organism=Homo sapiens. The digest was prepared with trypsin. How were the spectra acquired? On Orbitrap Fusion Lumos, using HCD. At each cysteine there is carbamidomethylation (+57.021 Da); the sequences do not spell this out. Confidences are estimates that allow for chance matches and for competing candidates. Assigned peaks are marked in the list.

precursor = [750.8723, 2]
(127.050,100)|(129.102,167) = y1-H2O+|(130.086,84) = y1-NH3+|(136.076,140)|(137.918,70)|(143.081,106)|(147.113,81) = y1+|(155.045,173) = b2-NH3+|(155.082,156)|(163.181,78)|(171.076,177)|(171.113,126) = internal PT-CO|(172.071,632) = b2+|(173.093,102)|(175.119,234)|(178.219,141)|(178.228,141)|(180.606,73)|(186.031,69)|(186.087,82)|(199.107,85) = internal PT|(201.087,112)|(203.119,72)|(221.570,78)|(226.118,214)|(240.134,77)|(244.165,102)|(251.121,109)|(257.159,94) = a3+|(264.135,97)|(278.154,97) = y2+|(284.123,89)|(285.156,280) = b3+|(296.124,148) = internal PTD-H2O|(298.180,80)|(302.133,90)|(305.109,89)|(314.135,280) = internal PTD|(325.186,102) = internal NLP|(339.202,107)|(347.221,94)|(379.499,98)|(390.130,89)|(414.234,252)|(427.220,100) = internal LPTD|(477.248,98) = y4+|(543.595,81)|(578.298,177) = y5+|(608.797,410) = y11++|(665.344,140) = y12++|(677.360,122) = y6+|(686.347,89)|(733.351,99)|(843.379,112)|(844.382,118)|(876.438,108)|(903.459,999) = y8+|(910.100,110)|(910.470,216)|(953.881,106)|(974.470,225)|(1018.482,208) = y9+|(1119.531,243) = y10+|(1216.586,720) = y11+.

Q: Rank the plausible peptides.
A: GNLPTDPEVTQAMK (very strong)

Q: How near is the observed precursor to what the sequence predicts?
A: Error +0.7 ppm vs. calculated m/z 750.8718.

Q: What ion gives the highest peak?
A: At m/z 903.459: y8+, corresponding to the last 8 residues (PEVTQAMK), charge 1+.

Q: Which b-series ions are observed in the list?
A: b2 and b3.

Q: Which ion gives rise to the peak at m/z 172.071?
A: The peak at m/z 172.071 comes from b2+, that is, the first 2 residues (GN), charge 1+.